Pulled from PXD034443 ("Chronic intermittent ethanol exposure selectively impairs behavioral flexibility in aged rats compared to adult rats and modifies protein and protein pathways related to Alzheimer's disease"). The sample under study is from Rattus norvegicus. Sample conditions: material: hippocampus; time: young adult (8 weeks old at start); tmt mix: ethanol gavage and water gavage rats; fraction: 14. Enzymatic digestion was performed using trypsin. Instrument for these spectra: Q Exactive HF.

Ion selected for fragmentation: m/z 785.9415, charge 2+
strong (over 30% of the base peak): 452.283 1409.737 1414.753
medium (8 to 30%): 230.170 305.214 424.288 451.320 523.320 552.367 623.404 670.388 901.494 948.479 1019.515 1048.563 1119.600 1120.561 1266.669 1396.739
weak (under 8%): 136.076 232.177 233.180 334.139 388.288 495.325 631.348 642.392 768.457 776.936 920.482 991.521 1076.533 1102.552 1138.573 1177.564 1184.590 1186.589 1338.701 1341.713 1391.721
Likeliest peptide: [TMTpro]-FAFDYATK[TMTpro]
Certainty: very high
Modified residues: a TMTpro tag on the N-terminus and a TMTpro tag on K8
Calculated mass: 1569.8688 Da
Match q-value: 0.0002
Species: Rattus norvegicus
Observed mass: 1569.868 Da
Fragment matches:
- 452.28: b1
- 552.37: y2
- 1019.52: b6
- 948.48: b5
- 523.32: b2
- 451.32: y1
- 623.40: y3
- 901.49: y5
- 670.39: b3
- 1119.60: y7
- 1048.56: y6
- 305.21: cleaved tag
- 424.29: a1
- 1120.56: b7
- 920.48: a5
- 642.39: a3
- 1102.55: b7-H2O
- 495.33: a2
- 991.52: a6
- 136.08: imm(Y)
- 776.94: p-H2O++
- 768.46: y4-H2O
- 334.14: internal-AFD